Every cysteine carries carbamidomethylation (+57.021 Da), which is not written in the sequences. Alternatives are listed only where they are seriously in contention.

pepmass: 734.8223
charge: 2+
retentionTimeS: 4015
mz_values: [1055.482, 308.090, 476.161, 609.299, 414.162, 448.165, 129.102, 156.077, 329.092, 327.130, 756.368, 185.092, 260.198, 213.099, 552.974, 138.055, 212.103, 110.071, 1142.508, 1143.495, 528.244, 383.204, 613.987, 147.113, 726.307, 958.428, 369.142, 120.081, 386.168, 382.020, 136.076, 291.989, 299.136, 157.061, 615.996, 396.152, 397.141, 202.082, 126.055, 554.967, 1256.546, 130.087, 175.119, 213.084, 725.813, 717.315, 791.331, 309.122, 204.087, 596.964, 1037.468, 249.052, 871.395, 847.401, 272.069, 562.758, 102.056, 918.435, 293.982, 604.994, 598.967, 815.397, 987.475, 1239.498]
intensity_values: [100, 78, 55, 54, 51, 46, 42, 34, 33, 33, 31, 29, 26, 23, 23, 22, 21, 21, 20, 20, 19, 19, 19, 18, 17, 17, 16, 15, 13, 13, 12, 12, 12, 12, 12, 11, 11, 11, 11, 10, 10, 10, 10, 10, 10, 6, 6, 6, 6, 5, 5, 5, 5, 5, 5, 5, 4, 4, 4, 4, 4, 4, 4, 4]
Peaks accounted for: 156.08 is y1 +H, 213.10 is y2 +G, 383.20 is y4 +GL, 609.30 is y6 +PE, 756.37 is y7 +F, 871.40 is y8 +D, 958.43 is y9 +S, 1055.48 is y10 +P, 528.24 is y10 2+, 1142.51 is y11 +S, 213.08 is b2 +DP, 327.13 is b3 +N, 414.16 is b4 +S, 1256.55 is b12, 1037.47 is y10-H2O, 562.76 is y11-H2O 2+, 309.12 is b3-H2O, 396.15 is b4-H2O, 185.09 is a2, 299.14 is a3, 386.17 is a4, 725.81 is precursor-H2O 2+, 726.31 is precursor-NH3 2+, 202.08 is internal NS, 212.10 is internal PN, 102.06 is imm(E), 110.07 is imm(H), 120.08 is imm(F)
Leading candidate: DPNSPSDFPEGLGH - 99%
Modified residues: none
Formula: C63H89N17O24
Mass error: +2.3 ppm
Explained intensity: 51%

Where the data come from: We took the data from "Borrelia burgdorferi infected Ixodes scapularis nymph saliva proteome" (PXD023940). Saliva collected into 2% pilocarpine-PBS; about 2 µg protein digested in-solution with trypsin in 2 M urea, reduced with TCEP, alkylated with iodoacetamide; nanoflow LC-MS/MS on a Q Exactive; spectral counting (NSAF). Recorded for this sample: organism: Ixodes scapularis; material: saliva. The sample was digested using trypsin. For these measurements the instrument was Q Exactive.